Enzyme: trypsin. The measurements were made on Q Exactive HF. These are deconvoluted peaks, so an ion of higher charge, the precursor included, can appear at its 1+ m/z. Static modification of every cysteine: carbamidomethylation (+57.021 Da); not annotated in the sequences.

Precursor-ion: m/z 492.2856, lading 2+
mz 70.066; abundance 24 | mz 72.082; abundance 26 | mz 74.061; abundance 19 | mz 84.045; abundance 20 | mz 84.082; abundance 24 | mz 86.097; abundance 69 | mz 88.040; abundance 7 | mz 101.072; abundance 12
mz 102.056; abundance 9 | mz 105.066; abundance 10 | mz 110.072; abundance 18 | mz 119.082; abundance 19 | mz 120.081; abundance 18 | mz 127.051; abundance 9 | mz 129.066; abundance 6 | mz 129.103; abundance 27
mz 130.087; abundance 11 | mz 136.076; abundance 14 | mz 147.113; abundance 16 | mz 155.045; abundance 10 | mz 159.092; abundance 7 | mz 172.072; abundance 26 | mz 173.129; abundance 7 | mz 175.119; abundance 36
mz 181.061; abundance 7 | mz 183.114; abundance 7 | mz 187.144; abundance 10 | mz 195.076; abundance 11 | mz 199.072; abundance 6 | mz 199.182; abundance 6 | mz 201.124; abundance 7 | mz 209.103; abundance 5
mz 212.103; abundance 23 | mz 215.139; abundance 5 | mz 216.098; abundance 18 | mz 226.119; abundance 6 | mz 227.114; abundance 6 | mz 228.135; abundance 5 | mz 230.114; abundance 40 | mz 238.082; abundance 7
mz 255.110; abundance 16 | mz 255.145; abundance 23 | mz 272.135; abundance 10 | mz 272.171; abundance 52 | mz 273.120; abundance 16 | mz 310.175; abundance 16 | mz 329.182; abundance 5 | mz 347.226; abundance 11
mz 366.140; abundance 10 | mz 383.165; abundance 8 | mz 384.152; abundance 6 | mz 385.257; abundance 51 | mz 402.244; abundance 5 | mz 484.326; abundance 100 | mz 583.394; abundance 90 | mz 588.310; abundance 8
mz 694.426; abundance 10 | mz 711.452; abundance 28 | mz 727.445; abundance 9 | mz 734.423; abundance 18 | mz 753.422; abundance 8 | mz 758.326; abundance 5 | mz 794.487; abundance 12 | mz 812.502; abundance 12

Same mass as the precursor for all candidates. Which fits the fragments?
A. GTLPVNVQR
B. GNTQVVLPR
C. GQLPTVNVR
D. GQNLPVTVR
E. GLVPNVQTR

The answer is GNTQVVLPR, option B.

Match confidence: 0.99
Peak assignments: 70.07 is P immonium | 72.08 is V immonium | 74.06 is T immonium | 84.05 is Q-NH3 immonium | 86.10 is L/I immonium | 101.07 is Q immonium | 155.05 is b2-NH3 | 172.07 is b2 | 175.12 is y1 | 212.10 is internal TQ-H2O | 216.10 is internal NT | 228.14 is internal QV | 230.11 is internal TQ | 255.11 is b3-H2O | 255.15 is y2-NH3 | 272.17 is y2 | 273.12 is b3 | 329.18 is internal TQV | 383.17 is b4-H2O | 384.15 is b4-NH3 | 385.26 is y3 | 484.33 is y4 | 583.39 is y5 | 694.43 is y6-NH3 | 711.45 is y6 | 794.49 is y7-H2O | 812.50 is y7